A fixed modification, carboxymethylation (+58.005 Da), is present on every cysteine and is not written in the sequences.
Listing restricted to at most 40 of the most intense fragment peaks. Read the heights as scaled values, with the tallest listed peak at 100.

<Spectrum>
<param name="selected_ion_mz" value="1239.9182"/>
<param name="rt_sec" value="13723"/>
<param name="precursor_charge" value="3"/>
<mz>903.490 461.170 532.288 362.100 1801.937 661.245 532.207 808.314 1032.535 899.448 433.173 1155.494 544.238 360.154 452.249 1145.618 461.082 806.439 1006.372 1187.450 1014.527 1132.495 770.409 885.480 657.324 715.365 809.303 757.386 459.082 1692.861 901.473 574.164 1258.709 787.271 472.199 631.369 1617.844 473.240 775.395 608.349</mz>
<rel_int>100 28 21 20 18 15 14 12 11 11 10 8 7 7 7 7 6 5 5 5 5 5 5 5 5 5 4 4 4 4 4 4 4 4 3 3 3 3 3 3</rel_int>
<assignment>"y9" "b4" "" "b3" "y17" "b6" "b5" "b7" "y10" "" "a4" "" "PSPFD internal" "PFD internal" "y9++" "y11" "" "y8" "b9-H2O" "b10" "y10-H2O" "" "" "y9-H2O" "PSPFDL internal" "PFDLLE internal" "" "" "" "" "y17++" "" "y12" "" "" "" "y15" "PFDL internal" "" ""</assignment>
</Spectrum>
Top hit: [+42.0106]-M[+15.9949]DGVAEFSEYVSETVDVPSPFDLLEPPTSGGFLK (0.90)
Molecular formula: C168H249N35O58S
Error: -0.1 ppm
Order not fixed by the main ion series: M1-G3, S8-Y10, V11-V17, P18-S19, P20-D22, P27-K34

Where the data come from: The study covers Callithrix jacchus and Mus musculus. Conditions of this sample: health: normal; time: adult; extract: postsynaptic density fraction. The protein sample was treated with trypsin for digestion. Measured on Q Exactive HF-X (HCD).